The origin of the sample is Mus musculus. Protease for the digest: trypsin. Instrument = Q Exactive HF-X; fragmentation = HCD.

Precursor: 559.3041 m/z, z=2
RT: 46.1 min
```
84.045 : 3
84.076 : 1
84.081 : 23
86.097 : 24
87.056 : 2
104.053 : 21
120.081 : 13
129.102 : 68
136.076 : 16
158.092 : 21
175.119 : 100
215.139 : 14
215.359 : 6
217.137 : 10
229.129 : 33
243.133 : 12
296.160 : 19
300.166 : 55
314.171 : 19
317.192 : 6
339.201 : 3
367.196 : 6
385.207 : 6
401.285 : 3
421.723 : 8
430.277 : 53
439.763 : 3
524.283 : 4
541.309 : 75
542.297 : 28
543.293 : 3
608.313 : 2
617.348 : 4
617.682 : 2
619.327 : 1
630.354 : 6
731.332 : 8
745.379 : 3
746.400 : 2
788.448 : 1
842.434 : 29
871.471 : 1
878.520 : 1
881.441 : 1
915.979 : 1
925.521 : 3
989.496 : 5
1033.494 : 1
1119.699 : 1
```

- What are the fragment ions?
  y1: 175.119
y3: 401.285
y5: 630.354
y6: 745.379
y7: 842.434
y7^2: 421.723
y8: 989.496
y1-NH3: 158.092
immonium K-NH3: 84.081
immonium L/I: 86.097
immonium N: 87.056
immonium F: 120.081

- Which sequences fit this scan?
  KFPDNDLLR [99%]

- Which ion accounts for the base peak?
  The annotation at m/z 175.119 is y1, which stands for the last residue (R), charge 1+.

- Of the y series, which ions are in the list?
  y1, y3, y5, y6, y7 and y8.